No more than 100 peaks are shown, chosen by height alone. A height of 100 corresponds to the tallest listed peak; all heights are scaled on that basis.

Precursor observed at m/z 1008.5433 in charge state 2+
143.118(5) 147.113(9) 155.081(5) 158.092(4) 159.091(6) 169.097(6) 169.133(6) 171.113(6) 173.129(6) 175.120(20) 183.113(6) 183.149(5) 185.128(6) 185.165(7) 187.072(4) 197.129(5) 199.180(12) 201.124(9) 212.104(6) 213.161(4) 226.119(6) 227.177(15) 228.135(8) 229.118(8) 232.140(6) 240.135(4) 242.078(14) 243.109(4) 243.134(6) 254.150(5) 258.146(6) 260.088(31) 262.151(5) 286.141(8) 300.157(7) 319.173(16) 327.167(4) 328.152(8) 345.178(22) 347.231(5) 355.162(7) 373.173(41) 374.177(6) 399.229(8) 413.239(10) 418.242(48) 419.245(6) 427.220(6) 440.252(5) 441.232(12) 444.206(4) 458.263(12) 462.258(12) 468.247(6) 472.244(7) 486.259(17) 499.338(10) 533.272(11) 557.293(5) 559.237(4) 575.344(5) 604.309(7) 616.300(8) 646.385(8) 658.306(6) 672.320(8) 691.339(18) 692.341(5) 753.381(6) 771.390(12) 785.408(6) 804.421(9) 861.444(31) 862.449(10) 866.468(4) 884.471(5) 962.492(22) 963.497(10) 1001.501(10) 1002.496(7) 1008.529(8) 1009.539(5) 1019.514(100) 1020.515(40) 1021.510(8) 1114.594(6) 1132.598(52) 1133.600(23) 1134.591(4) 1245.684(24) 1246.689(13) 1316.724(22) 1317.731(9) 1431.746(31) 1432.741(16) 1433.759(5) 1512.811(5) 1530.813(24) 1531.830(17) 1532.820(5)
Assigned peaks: y1 = 175.120; y2 = 232.140; y3 = 319.173; y4 = 418.242; y5 = 533.272; y6 = 604.309; y7 = 691.339; y8 = 804.421; y9 = 861.444; y10 = 962.492; y11 = 1019.514; y12 = 1132.598; y13 = 1245.684; y14 = 1316.724; y15 = 1431.746; y16 = 1530.813; b3 = 260.088; b4 = 373.173; b5 = 486.259; b8 = 771.390; b9 = 884.471; y1-NH3 = 158.092; y11-H2O = 1001.501; y12-H2O = 1114.594; y16-H2O = 1512.811; b3-H2O = 242.078; b4-H2O = 355.162; b5-H2O = 468.247; b8-H2O = 753.381; b9-H2O = 866.468; a4 = 345.178; a5 = 458.263; internal-LG-CO = 143.118; internal-LG = 171.113; internal-LS-CO = 173.129; internal-LS-H2O = 183.113; internal-AL = 185.128; internal-IV-CO = 185.165; internal-DA = 187.072; internal-LI-CO = 199.180; internal-LS = 201.124; internal-IV = 213.161; internal-LI = 227.177; internal-DL = 229.118; internal-GLS-H2O = 240.135; internal-GLS = 258.146; internal-VDA = 286.141; internal-DAL = 300.157; internal-DALL = 413.239; b4 13C = 374.177; y4 13C = 419.245; y7 13C = 692.341; y9 13C = 862.449; y10 13C = 963.497; y11-H2O 13C = 1002.496; y11 13C = 1020.515; y11 13C2 = 1021.510; y12 13C = 1133.600; y13 13C = 1246.689; y14 13C = 1317.731; y15 13C = 1432.741
Assignment: GSDLIVDALLGTGLSADVSGR 90%
Mods: none | Formula: C85H146N24O32 | Explained intensity: 78% | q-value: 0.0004 | Protein: Bifunctional NAD(P)H-hydrate repair enzyme (nnr, A0A0K2GIS6) | Precursor neutral mass: 2015.072 Da

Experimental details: The biological source of the sample is Nitrospira moscoviensis. Recorded for this sample: strain: M-1; genome: NZ_CP011801.1; material: cells; medium: NOB mineral salts medium with nitrite; setting: membrane bioreactor, steady state; extract: membrane protein fraction (DDM solubilised). Proteins were subjected to digestion with trypsin. The spectra were recorded on Q Exactive.